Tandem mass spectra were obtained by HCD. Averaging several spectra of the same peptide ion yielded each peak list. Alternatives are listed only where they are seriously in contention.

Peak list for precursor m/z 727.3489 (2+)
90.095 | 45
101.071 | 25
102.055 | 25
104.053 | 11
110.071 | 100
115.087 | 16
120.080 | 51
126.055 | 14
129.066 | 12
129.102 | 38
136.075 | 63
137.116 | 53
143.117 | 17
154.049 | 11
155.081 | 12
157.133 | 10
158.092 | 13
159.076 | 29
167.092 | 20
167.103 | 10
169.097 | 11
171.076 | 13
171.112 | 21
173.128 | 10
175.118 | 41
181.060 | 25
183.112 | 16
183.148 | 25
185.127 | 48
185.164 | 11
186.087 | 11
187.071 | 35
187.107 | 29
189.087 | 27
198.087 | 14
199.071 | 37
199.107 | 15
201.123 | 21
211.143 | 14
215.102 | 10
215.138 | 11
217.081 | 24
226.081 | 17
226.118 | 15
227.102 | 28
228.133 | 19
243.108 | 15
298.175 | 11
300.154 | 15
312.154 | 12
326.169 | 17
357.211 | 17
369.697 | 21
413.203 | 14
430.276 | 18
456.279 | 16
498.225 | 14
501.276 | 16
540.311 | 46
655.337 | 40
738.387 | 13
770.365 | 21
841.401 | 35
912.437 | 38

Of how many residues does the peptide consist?
13 amino acid residues.

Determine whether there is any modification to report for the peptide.
Yes - a heavy SILAC label on R13.

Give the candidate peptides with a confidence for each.
DALNQAADDLNQR[Label:13C(6)15N(4)] - almost certain

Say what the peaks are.
y1 185.13
y4 540.31
y5 655.34
y8 912.44
b2 187.07
y7 841.40
a2 159.08
Q immonium 101.07
y6 770.37
b3 300.15

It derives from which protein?
Cell division protein ZapA (zapA, P0ADS2), residues 25 to 37.